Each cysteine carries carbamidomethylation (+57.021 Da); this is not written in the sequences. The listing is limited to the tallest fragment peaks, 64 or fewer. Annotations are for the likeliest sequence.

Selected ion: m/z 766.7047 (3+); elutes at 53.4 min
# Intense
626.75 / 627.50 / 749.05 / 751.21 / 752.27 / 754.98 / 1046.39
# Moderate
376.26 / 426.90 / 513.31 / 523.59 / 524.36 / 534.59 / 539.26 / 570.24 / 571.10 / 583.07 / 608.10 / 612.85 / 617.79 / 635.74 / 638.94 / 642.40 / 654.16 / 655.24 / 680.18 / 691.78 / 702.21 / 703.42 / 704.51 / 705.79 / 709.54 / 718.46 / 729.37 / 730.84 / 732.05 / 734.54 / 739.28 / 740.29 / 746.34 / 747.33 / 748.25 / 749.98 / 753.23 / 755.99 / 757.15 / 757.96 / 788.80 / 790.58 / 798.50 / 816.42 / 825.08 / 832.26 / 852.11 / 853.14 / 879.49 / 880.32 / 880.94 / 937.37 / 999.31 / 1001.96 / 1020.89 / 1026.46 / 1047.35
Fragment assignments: 583.07 [y5+], 626.75 [y17+++], 654.16 [y6+], 732.05 [b6-H2O+], 751.21 [y7+], 752.27 [y7+ M+1], 825.08 [y15++], 852.11 [y8+], 853.14 [y8+ M+1], 999.31 [y9+], 1020.89 [y18++]
Proposed sequence: EKYDLTTGDYLFTPAGDVHR [highly likely, 90%]
Modifications: none; Calculated monoisotopic mass: 2297.0964 Da; Error: -1.8 ppm; Matched intensity: 24%; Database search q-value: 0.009; Measured neutral mass: 2297.092 Da

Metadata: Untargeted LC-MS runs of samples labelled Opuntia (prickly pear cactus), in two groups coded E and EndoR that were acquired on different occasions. The protease used was trypsin. The experiment used CID for fragmentation. Fragment m/z values are accurate only to about 0.5.